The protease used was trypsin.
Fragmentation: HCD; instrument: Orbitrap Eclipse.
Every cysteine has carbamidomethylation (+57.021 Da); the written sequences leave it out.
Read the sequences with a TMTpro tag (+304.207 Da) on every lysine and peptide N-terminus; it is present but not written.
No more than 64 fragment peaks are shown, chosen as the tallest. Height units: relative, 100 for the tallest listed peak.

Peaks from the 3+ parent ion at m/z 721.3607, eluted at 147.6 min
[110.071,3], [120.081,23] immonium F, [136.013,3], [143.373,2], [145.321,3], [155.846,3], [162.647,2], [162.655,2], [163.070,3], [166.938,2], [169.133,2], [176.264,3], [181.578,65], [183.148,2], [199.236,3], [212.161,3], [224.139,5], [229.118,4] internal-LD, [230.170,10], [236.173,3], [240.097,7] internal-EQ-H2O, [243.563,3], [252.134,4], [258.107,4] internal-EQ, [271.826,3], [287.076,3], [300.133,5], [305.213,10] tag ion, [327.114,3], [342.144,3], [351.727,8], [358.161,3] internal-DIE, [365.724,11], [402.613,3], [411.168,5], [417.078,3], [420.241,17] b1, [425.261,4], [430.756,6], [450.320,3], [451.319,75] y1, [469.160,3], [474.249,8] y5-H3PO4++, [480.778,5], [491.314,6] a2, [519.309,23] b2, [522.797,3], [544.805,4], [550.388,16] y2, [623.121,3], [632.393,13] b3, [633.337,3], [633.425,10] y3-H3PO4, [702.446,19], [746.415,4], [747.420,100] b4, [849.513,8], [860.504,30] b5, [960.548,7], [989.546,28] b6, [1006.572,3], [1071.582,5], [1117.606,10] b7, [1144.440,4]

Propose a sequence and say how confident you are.
1. DVLDIEQFS[Phospho]T[Phospho]VK (confidence 0.99)

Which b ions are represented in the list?
b1, b2, b3, b4, b5, b6 and b7.

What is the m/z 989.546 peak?
For m/z 989.546, the assignment is b6: the first 6 residues (DVLDIE), charge 1+.

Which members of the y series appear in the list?
y1 and y2.